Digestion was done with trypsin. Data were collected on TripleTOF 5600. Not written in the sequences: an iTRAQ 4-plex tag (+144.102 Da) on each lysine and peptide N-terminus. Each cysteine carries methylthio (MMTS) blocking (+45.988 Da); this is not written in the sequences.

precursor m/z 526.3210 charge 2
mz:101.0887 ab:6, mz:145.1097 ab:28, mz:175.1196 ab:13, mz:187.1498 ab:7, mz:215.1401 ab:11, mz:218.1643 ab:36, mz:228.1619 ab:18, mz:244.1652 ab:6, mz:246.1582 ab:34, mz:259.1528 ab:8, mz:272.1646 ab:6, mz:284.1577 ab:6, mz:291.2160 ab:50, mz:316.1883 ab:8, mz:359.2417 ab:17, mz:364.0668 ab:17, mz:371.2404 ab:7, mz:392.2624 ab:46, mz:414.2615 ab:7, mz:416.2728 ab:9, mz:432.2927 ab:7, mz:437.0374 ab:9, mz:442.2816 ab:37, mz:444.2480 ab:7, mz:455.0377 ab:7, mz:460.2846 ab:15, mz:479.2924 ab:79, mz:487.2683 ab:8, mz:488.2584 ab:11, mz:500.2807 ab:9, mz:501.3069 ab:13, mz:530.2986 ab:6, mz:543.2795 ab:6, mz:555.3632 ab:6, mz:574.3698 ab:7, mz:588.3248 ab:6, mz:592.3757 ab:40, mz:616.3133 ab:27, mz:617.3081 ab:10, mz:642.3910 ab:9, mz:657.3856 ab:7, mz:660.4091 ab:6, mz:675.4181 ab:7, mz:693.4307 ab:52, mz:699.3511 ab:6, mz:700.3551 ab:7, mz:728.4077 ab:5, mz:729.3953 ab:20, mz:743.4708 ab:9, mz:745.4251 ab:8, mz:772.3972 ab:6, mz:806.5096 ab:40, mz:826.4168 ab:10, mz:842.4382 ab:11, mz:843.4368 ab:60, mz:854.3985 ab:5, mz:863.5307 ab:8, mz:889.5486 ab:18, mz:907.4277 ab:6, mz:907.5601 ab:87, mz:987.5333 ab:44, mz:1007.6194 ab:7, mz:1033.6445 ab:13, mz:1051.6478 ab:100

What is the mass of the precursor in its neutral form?
Evaluating 2 × (m/z − 1.00728) gives 1050.627 Da.

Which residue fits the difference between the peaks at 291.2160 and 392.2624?
The gap is 101.0464, which matches threonine (T), residue mass 101.0477.

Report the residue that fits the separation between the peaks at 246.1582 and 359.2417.
gap=113.0835; residue=leucine or isoleucine (L/I); residue mass=113.0841

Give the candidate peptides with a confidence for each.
{"TLTLSTK": "90%"}

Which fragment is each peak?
{"291.2160": "y(1)", "392.2624": "y(2)", "479.2924": "y(3)", "592.3757": "y(4)", "693.4307": "y(5)", "806.5096": "y(6)", "246.1582": "b(1)", "359.2417": "b(2)", "460.2846": "b(3)", "660.4091": "b(5)", "574.3698": "y(4)-H2O", "675.4181": "y(5)-H2O", "442.2816": "b(3)-H2O", "555.3632": "b(4)-H2O", "642.3910": "b(5)-H2O", "218.1643": "a(1)", "432.2927": "a(3)", "215.1401": "int LT", "145.1097": "intact tag"}

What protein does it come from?
30S ribosomal protein S1 (DN052_02460, A0A2W1K5E4), residues 517 to 523; it is shared, with other genes numbering 1.

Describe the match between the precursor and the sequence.
The mass error is -24.1 ppm, as the calculated m/z is 526.3337.

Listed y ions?
y1, y2, y3, y4, y5 and y6.